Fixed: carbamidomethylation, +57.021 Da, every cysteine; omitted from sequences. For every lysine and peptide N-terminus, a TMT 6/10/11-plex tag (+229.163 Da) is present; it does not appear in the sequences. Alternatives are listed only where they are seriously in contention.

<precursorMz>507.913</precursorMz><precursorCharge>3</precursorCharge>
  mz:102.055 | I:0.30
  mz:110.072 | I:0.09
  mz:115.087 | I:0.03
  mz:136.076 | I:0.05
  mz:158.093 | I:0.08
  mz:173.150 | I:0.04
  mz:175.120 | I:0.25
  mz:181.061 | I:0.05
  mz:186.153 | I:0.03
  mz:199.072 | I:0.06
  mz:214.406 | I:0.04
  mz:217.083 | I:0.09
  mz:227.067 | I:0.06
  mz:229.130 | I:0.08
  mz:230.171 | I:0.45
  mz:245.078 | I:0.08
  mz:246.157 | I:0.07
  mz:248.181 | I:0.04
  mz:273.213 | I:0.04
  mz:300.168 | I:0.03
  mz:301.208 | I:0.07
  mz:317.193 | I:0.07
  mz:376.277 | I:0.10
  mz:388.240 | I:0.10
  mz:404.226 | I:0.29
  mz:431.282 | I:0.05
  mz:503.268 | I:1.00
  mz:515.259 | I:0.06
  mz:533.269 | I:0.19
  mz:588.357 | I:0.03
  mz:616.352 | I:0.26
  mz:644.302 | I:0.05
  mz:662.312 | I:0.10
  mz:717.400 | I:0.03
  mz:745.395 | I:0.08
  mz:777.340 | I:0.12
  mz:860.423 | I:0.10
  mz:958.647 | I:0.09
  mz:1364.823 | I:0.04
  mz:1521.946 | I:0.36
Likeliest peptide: ASDLEDEESAAR, 0.99
Chemical formula: C58[13C]4H101N16[15N]O27
Calculated mass: 1520.7157 Da
Backbone bonds with an ion: 11 of 11
Protein match: Zinc finger CCCH domain-containing protein 18 (ZC3H18, Q86VM9)
Species: Homo sapiens
Labelled peaks: 175.120 y1, 246.157 y2, 317.193 y3, 404.226 y4, 533.269 y5, 662.312 y6, 777.340 y7, 301.208 b1, 388.240 b2, 503.268 b3, 616.352 b4, 745.395 b5, 860.423 b6, 158.093 y1-NH3, 229.130 y2-NH3, 300.168 y3-NH3, 515.259 y5-H2O, 644.302 y6-H2O, 273.213 a1, 588.357 a4, 717.400 a5, 199.072 ES-H2O internal, 217.083 ES internal, 227.067 ED-H2O internal, 245.078 ED internal, 102.055 imm. E, 230.171 tag ion

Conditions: Taxon: Homo sapiens. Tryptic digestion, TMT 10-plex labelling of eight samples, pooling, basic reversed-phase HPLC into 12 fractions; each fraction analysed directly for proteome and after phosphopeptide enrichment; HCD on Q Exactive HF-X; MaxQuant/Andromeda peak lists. Sample conditions: strain: iPSC line with NKX2-1 GFP and SFTPC tdTomato reporters; material: iPSC-derived alveolar epithelial type 2 cells; genotype: doxycycline-inducible KRAS G12D in AAVS1; extract: whole proteome; tmt mix: doxycycline vs vehicle. Digestion enzyme: trypsin. Analysis was carried out on Q Exactive HF-X. Processing: isotope clusters collapsed and converted to charge 1; other peaks left as measured.